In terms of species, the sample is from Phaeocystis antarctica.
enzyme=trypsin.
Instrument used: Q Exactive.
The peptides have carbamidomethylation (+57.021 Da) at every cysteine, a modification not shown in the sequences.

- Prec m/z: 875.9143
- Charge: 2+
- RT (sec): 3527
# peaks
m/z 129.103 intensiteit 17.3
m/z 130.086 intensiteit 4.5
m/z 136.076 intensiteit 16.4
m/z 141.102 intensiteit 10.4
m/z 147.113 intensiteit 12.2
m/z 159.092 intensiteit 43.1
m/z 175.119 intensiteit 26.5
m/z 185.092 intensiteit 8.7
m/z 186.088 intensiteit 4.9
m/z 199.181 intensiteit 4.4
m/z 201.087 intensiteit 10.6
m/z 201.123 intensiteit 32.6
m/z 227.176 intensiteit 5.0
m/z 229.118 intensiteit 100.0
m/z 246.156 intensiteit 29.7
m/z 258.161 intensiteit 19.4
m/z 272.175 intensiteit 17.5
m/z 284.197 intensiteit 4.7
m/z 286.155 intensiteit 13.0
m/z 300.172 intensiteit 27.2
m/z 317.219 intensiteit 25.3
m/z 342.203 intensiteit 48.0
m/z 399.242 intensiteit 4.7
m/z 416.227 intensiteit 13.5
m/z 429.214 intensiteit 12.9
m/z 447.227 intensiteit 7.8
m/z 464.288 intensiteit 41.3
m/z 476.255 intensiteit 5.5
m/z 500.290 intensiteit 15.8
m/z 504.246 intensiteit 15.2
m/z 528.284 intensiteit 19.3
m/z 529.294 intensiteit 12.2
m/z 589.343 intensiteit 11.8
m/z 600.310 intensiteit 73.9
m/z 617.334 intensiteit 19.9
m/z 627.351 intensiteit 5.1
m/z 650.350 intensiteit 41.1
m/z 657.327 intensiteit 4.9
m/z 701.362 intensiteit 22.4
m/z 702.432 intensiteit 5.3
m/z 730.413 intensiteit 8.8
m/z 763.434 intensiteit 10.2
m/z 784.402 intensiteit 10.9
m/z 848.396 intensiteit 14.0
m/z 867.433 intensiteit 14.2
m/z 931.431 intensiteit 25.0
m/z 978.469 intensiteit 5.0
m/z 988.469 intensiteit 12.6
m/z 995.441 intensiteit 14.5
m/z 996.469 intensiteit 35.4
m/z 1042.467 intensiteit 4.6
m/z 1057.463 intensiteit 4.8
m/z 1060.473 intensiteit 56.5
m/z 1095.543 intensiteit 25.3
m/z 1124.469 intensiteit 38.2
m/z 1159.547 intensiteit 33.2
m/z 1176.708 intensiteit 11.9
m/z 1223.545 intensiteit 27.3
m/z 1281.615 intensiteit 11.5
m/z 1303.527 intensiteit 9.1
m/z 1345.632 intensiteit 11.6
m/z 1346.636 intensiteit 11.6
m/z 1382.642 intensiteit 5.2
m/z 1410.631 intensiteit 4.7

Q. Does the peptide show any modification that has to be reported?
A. The answer is yes: oxidation on M7 and oxidation on M8.

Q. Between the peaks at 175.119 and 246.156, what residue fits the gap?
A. Here the gap is 71.037, a match for alanine (A) with its residue mass of 71.037.

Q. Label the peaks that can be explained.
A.
| m/z | ion |
|---|---|
| 175.12 | y_1 |
| 246.16 | y_2 |
| 600.31 | y_5 |
| 701.36 | y_6 |
| 848.40 | y_7 |
| 995.44 | y_8 |
| 1124.47 | y_9 |
| 1223.55 | y_10 |
| 229.12 | b_2 |
| 342.20 | b_3 |
| 528.28 | b_4 |
| 627.35 | b_5 |
| 784.40 | y_7-CH4SO |
| 931.43 | y_8-CH4SO |
| 1060.47 | y_9-CH4SO |
| 1159.55 | y_10-CH4SO |
| 1345.63 | y_11-CH4SO |
| 201.12 | a_2 |
| 500.29 | a_4 |
| 201.09 | int. EA |
| 258.16 | int. WV-CO |
| 272.18 | int. LW-CO |
| 286.16 | int. WV |
| 300.17 | int. LW |
| 399.24 | int. LWV |
| 429.21 | int. ELW |
| 159.09 | immonium W |
| 1346.64 | y_11-CH4SO isotope |

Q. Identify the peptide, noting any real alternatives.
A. VELWVEM[Oxidation]M[Oxidation]TPQEAR
Match confidence: almost certain

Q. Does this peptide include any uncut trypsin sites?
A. Zero missed sites.

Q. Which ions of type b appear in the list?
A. b2, b3, b4 and b5.

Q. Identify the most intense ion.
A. m/z 229.118 is due to b_2, that is, the first 2 residues (VE), charge 1+.